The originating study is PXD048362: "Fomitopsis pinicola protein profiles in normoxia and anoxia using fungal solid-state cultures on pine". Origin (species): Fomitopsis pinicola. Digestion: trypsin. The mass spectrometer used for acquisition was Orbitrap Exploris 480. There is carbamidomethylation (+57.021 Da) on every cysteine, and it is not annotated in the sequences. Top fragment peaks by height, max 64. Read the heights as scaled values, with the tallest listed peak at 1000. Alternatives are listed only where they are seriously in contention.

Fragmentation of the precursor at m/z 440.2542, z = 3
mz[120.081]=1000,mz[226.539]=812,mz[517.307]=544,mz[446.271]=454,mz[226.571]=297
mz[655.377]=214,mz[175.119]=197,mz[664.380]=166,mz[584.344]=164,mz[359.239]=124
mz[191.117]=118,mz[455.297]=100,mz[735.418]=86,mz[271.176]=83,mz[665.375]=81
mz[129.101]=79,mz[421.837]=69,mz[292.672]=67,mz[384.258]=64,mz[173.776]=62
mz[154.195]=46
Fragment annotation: imm(F) = 120.081, y1 = 175.119, y2-NH3 = 271.176, b6++ = 292.672, y3 = 359.239, b4 = 384.258, y4 = 446.271, b5 = 455.297, y5 = 517.307, b6 = 584.344, b7 = 655.377, y6 = 664.380, y7 = 735.418
Matches:
1. KALAAEAFASALR (0.99)
Mods: none; Chemical formula: C59H99N17O17; Precursor error: +0.2 ppm; Intensity explained: 68%; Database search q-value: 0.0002; Protein: CCT-beta (FOMPIDRAFT_1169112, S8EZH2); Measured neutral mass: 1317.741 Da; Order not fixed by the main ion series: K1-A4, A11-L12